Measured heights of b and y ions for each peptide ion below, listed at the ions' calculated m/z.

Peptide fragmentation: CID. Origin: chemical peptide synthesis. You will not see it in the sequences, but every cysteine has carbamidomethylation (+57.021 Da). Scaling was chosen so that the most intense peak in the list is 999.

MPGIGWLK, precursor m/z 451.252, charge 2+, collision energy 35
147.11	14	y1
229.10	68	b2
260.20	14	y2
286.12	25	b3
337.21	8	y6 2+
385.73	999	y7 2+
399.21	74	b4
446.28	6	y3
456.23	2	b5
503.30	198	y4
616.38	32	y5
642.31	19	b6
673.40	401	y6
755.39	56	b7
770.46	849	y7

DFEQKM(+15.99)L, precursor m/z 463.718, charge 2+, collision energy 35
132.10	11	y1
263.10	270	b2
268.15	4	y4 2+
279.14	62	y2
324.65	7	b5 2+
332.67	45	y5 2+
392.15	162	b3
398.17	351	b6 2+
407.23	999	y3
520.20	90	b4
535.29	280	y4
648.30	142	b5
664.33	499	y5
795.33	363	b6
811.40	2	y6

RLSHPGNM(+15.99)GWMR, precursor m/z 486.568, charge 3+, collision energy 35
175.12	131	y1
179.12	5	b3 2+
247.65	46	b4 2+
270.19	39	b2
275.13	15	y4 2+
296.17	22	b5 2+
306.16	71	y2
324.68	91	b6 2+
348.65	18	y5 2+
357.22	38	b3
381.70	63	b7 2+
405.67	53	y6 2+
434.18	60	y7 2+
455.22	138	b8 2+
482.71	20	y8 2+
483.73	2	b9 2+
492.24	29	y3
494.28	999	b4
549.26	169	y4
551.24	22	y9 2+
576.77	38	b10 2+
591.34	9	b5
642.29	134	b11 2+
648.36	28	b6
651.30	36	y11 2+
696.30	99	y5
762.40	20	b7
810.34	125	y6
867.36	143	y7
964.41	44	y8
966.46	8	b9
1101.47	1	y9

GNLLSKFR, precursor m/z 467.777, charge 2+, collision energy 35
172.07	281	b2
175.12	53	y1
269.16	9	y4 2+
285.16	450	b3
322.19	208	y2
325.70	52	y5 2+
382.24	407	y6 2+
398.24	91	b4
439.27	96	y7 2+
450.28	469	y3
485.27	27	b5
537.31	999	y4
613.37	17	b6
650.40	740	y5
760.44	42	b7
763.48	128	y6

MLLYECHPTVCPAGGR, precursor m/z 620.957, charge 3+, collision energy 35
175.12	1	y1
229.13	8	y5 2+
232.14	4	y2
245.13	168	b2
289.16	18	y3
309.14	18	y6 2+
358.22	135	b3
360.20	31	y4
409.20	52	y8 2+
457.73	737	y9 2+
474.21	300	b7 2+
521.28	85	b4
522.74	61	b8 2+
526.26	106	y10 2+
617.28	12	y6
622.79	2	b10 2+
650.32	42	b5
670.80	354	y12 2+
702.81	162	b11 2+
716.35	209	y7
751.34	29	b12 2+
810.35	227	b6
815.36	999	b14 2+
817.40	140	y8
843.88	185	b15 2+
865.41	106	y15 2+
914.45	424	y9
947.41	85	b7
1051.51	5	y10
1145.51	3	b9
1244.58	10	b10
1404.61	6	b11

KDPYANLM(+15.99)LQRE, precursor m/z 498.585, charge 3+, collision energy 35
148.06	53	y1
171.09	4	b3 2+
216.61	37	y3 2+
244.13	46	b2
273.16	124	y4 2+
288.14	22	b5 2+
304.16	470	y2
341.18	11	b3
345.17	48	b6 2+
346.67	282	y5 2+
401.71	287	b7 2+
403.22	612	y6 2+
432.22	581	y3
460.24	116	y7 2+
475.23	897	b8 2+
495.76	1	y8 2+
504.25	50	b4
531.77	558	b9 2+
545.30	999	y4
575.28	112	b5
577.29	30	y9 2+
595.80	286	b10 2+
625.81	171	y10 2+
673.85	403	b11 2+
683.33	90	y11 2+
689.33	470	b6
692.34	533	y5
802.41	179	b7
805.42	51	y6
919.47	7	y7
949.44	95	b8
1062.53	28	b9

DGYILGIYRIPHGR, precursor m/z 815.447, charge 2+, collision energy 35
232.14	1	y2
336.12	29	b3
369.20	4	y3
449.20	25	b4
466.25	72	y4
506.30	4	y8 2+
526.28	5	b9 2+
534.81	10	y9 2+
562.29	9	b5
579.34	30	y5
582.82	12	b10 2+
591.35	16	y10 2+
619.31	11	b6
631.35	2	b11 2+
647.89	9	y11 2+
699.88	4	b12 2+
728.39	11	b13 2+
729.42	10	y12 2+
732.39	7	b7
735.44	5	y6
757.93	999	y13 2+
895.46	2	b8
898.50	6	y7
1011.58	3	y8
1051.56	94	b9
1068.61	9	y9
1164.64	72	b10
1181.69	4	y10
1261.69	2	b11
1294.77	1	y11
1398.75	6	b12
1455.77	16	b13
1457.84	8	y12

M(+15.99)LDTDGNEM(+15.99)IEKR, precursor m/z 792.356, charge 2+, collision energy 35
261.13	136	b2
303.21	238	y2
376.15	157	b3
411.21	6	y6 2+
432.26	148	y3
468.23	4	y7 2+
477.20	87	b4
496.75	159	y8 2+
545.34	81	y4
554.26	41	y9 2+
592.23	329	b5
604.78	416	y10 2+
649.25	16	b6
662.30	206	y11 2+
692.38	181	y5
705.30	21	b12 2+
763.29	25	b7
821.42	57	y6
892.34	57	b8
935.46	41	y7
992.48	999	y8
1039.37	18	b9
1107.51	193	y9
1152.45	37	b10
1208.56	293	y10
1281.50	115	b11
1323.58	162	y11
1409.59	41	b12
1436.67	20	y12

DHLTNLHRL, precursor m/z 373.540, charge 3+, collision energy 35
127.05	1	b2 2+
132.10	10	y1
144.61	1	y2 2+
183.59	7	b3 2+
234.12	8	b4 2+
253.09	484	b2
269.68	157	y4 2+
288.20	187	y2
291.14	8	b5 2+
366.18	46	b3
377.22	187	y6 2+
416.21	37	b7 2+
425.26	963	y3
433.76	999	y7 2+
467.22	48	b4
494.26	84	b8 2+
502.29	12	y8 2+
538.35	113	y4
581.27	170	b5
652.39	55	y5
694.35	35	b6
753.44	12	y6
831.41	1	b7
866.52	1	y7

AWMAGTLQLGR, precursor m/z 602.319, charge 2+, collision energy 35
175.12	33	y1
232.14	181	y2
258.12	637	b2
344.21	92	y6 2+
345.22	289	y3
389.16	444	b3
408.24	3	y8 2+
460.20	452	b4
473.28	650	y4
473.76	650	y9 2+
517.22	135	b5
586.37	354	y5
618.27	127	b6
687.41	223	y6
731.35	238	b7
744.44	999	y7
815.47	905	y8
859.41	233	b8
946.51	840	y9
972.50	246	b9
1029.52	84	b10